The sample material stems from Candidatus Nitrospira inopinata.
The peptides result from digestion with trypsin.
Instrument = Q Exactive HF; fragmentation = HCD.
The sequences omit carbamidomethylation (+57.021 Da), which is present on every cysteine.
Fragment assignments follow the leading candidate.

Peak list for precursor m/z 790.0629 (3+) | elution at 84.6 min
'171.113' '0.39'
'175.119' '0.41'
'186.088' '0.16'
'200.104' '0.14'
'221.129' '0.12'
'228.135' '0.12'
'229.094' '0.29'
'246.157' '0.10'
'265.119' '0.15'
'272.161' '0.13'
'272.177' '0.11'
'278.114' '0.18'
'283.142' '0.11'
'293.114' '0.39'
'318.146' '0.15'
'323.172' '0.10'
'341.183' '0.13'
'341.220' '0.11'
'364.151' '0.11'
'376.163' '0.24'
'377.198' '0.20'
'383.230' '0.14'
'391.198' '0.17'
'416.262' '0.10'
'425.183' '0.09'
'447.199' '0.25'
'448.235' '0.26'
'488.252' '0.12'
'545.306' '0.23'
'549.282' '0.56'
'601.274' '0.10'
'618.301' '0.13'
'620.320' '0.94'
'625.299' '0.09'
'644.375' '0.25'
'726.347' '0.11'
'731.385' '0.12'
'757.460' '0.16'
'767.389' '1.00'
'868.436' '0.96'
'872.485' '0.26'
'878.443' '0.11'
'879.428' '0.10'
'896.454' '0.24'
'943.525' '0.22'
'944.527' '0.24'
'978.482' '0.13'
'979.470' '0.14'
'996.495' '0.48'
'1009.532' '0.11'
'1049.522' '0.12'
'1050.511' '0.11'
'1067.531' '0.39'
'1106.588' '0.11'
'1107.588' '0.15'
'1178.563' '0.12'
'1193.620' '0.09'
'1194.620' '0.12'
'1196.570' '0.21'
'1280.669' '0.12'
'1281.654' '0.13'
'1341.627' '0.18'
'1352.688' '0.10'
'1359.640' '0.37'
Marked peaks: 175.12 y1 +R | 246.16 y2 +A | 377.20 y3 +M | 448.24 y4 +A | 549.28 y5 +T | 620.32 y6 +A | 767.39 y7 +F | 868.44 y8 +T | 996.50 y9 +Q | 1067.53 y10 +A | 1196.57 y11 +E | 1359.64 y12 +Y | 171.11 b2 +AV | 272.16 b3 +T | 896.45 b8 | 1009.53 b9 +I | 978.48 y9-H2O | 979.47 y9-NH3 | 1049.52 y10-H2O | 1050.51 y10-NH3 | 1178.56 y11-H2O | 1341.63 y12-H2O | 341.18 b4-H2O | 488.25 b5-H2O | 878.44 b8-H2O | 879.43 b8-NH3 | 200.10 internal-AQ | 228.14 internal-NL | 265.12 internal-YE-CO | 278.11 internal-YN | 293.11 internal-YE | 341.22 internal-NLI | 364.15 internal-YEA | 391.20 internal-YNL | 425.18 internal-FYN
First choice: AVTSFYNLIYEAQTFATAMAR [firm]
Modified residues: none | Elemental formula: C108H162N26O32S | Calculated monoisotopic mass: 2367.1569 Da | Cleavages seen: 15 of 20 | Source protein: Uncharacterized protein (NITINOP_0868, A0A0S4KN20) | Protein positions: 8-28 | Species: Candidatus Nitrospira